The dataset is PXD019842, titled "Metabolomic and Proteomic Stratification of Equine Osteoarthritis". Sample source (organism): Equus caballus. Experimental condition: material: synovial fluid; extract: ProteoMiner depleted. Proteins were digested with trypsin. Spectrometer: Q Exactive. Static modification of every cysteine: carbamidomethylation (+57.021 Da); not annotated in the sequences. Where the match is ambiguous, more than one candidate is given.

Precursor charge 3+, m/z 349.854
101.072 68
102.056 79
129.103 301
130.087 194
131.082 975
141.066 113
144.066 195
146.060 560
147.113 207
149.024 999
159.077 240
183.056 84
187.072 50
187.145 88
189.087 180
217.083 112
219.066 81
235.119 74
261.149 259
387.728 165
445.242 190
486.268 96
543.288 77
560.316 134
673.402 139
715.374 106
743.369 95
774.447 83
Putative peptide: SADTLRQEK
Estimated probability: 0.99
Close rivals: none close
Modifications: none; Elemental formula: C42H74N14O17; Intensity explained: 57%; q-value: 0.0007; Precursor neutral mass: 1046.540 Da; Stretches of unproven order: S1-A2, R6-E8
Matched peaks: y1 = 147.113, y4 = 560.316, y5 = 673.402, y6 = 774.447, y6++ = 387.728, y7++ = 445.242, b2 = 159.077, y1-H2O = 129.103, y1-NH3 = 130.087, y4-NH3 = 543.288, b2-H2O = 141.066, a2 = 131.082, int AD = 187.072, int DT-CO = 189.087, int DT = 217.083, int DTLR = 486.268, immonium Q = 101.072, immonium E = 102.056